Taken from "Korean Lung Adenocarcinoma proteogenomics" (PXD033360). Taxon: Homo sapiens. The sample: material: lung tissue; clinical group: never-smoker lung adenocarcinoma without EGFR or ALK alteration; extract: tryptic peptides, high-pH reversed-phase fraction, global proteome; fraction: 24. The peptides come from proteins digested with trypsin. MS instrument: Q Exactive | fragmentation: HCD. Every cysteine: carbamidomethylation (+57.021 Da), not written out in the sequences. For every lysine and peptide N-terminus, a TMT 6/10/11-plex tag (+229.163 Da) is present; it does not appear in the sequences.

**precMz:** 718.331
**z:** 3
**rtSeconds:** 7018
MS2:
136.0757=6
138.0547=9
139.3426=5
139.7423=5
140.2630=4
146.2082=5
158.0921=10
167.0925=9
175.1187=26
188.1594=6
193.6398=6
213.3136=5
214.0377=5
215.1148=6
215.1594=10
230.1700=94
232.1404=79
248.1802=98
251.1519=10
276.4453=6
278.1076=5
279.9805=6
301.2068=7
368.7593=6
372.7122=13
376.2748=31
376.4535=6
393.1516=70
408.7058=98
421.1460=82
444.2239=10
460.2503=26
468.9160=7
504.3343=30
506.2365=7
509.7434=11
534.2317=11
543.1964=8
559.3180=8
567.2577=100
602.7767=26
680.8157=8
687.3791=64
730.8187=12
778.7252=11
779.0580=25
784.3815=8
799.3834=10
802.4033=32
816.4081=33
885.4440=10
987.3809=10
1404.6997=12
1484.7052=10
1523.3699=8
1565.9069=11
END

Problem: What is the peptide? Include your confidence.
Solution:
1) RDAEDAMDAM[Oxidation]DGAVLDGR [99%]

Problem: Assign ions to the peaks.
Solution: b8^2 = 567.26; b5^2 = 408.71; tag ion = 230.17; y2 = 232.14; y7 = 687.38; b5 = 816.41; y8 = 802.40; b9^2 = 602.78; y1 = 175.12; y4 = 460.25; b7^2 = 509.74; b2^2 = 251.15; b6^2 = 444.22; b5-NH3 = 799.38; y9-CH4SO = 885.44; y1-NH3 = 158.09; y5 = 559.32; y2-NH3 = 215.11; b1^2 = 193.64

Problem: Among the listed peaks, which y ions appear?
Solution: y1, y2, y4, y5, y7 and y8.